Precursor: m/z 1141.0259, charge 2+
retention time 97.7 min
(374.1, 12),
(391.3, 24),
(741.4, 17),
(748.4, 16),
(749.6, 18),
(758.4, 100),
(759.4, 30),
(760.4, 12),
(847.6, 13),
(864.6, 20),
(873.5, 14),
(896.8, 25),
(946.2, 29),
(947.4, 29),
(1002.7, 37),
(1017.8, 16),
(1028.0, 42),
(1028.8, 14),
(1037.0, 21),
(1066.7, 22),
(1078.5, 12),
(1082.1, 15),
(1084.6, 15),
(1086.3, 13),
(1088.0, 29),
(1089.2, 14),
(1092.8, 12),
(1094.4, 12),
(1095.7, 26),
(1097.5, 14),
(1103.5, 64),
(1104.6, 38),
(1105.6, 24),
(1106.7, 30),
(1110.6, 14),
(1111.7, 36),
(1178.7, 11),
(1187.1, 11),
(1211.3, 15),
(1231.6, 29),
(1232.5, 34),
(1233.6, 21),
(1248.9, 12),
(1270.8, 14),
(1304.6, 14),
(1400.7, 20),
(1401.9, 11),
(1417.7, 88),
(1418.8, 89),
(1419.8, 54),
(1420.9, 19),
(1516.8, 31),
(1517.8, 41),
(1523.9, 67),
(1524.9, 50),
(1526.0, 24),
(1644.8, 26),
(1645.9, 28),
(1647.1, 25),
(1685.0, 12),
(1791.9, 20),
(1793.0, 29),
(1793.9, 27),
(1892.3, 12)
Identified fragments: 758.4 (y5); 873.5 (y6); 1103.5 (y8); 1231.6 (y9); 1417.7 (y10); 1516.8 (y11); 1644.8 (y13); 1791.9 (y14); 896.8 (y14++); 946.2 (y15++); 1028.0 (y16++); 391.3 (b3); 864.6 (b8); 1178.7 (b10); 1523.9 (b13); 741.4 (y5-NH3); 1400.7 (y10-NH3); 748.4 (b7-NH3); 847.6 (b8-NH3); 759.4 (y5 isotope); 1104.6 (y8 isotope); 1401.9 (y10-NH3 isotope); 1418.8 (y10 isotope); 1524.9 (b13 isotope); 1645.9 (y13 isotope)
Candidates:
  NLYVFGAVWKTEDC(cam)YQC(cam)K (0.99)
Modifications: carbamidomethylation on C14 and carbamidomethylation on C17; Theoretical neutral mass: 2280.0344 Da; Mass error: +1.3 ppm; Matched intensity: 53%; Bonds covered: 10 of 17; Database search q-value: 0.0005; Protein's organism: Gallus gallus; Observed mass: 2280.037 Da; Order taken from the database: N1-L2, G6-A7, T11-E12, C14-K18

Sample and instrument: The sample was taken from Gallus gallus. The digesting enzyme was trypsin. Instrument of acquisition: LTQ Orbitrap Velos. MS2 resolution: low (0.5 m/z tolerance).